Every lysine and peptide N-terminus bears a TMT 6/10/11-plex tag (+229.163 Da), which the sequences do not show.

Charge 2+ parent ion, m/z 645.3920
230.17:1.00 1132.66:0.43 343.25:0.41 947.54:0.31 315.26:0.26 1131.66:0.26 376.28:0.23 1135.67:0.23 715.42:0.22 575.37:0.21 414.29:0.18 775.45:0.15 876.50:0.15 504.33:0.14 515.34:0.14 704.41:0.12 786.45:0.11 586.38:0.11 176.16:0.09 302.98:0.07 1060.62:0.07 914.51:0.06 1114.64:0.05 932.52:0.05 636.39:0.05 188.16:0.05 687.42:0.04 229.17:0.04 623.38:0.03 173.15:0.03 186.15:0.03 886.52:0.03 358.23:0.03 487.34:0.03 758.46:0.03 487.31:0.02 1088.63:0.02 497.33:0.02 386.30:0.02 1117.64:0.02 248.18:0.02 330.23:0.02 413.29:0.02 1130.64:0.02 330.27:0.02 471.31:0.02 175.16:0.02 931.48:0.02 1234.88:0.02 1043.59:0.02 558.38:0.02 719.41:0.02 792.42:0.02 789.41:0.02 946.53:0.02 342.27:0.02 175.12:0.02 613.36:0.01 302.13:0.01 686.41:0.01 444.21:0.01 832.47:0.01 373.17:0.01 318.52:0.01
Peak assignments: cleaved tag 230.17, internal TAE 302.13, a1 315.26, b1 343.25, internal ATAE 373.17, y1 376.28, a2 386.30, b2 414.29, y2-NH3 487.31, a3 487.34, b3-H2O 497.33, y2 504.33, b3 515.34, a4 558.38, y3 575.37, b4 586.38, p-H2O²⁺ 636.39, y4-H2O 686.41, a5 687.42, y4 704.41, b5 715.42, a6 758.46, y5 775.45, b6 786.45, y6 876.50, a7 886.52, b7 914.51, y7 947.54
Putative IDs: {"IATAEAQK": 0.99}
Modified residues: only the fixed ones
Error: -4.8 ppm
Organism: Equus caballus
Neutral mass: 1288.769 Da

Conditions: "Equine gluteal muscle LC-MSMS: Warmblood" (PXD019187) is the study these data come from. Sample organism: Equus caballus. Experimental condition: strain: Warmblood; material: gluteus medius muscle; mixed groups: myofibrillar myopathy and control horses in one TMT10 set; extract: RIPA buffer protein extract, tryptic peptides. The enzyme used for digestion was trypsin. MS/MS acquired on Q Exactive HF.